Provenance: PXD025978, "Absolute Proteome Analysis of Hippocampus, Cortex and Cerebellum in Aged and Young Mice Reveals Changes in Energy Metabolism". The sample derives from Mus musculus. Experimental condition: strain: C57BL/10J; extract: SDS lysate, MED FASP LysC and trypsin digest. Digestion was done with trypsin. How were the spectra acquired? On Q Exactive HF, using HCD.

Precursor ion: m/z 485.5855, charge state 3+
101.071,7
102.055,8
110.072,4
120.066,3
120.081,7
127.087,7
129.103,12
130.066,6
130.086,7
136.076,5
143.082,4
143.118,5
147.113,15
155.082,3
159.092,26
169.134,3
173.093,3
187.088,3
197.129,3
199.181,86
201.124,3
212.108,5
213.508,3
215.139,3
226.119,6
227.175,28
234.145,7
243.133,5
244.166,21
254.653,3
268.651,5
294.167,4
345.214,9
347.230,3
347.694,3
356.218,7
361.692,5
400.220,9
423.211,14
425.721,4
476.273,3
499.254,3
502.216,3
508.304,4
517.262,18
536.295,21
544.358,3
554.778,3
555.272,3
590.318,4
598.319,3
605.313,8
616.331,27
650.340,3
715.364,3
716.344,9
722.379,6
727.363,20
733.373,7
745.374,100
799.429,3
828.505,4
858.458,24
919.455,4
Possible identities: {"RHELWQEELSK": "99%"}
Mods: none
Calculated monoisotopic mass: 1453.7314 Da
Precursor mass error: +2.3 ppm
Explained intensity: 29%
Bond coverage: 9 of 10
Neutral mass: 1453.735 Da
Order taken from the database: R1-H2
Identified fragments:
147.113: y1 +K
234.145: y2 +S
347.230: y3 +L
476.273: y4 +E
605.313: y5 +E
733.373: y6 +Q
919.455: y7 +W
294.167: b2 +RH
423.211: b3 +E
212.108: b3^2
536.295: b4 +L
268.651: b4^2
722.379: b5 +W
361.692: b5^2
425.721: b6^2 +Q
129.103: y1-H2O
130.086: y1-NH3
715.364: y6-H2O
716.344: y6-NH3
508.304: a4
101.071: imm(Q)
102.055: imm(E)
110.072: imm(H)
159.092: imm(W)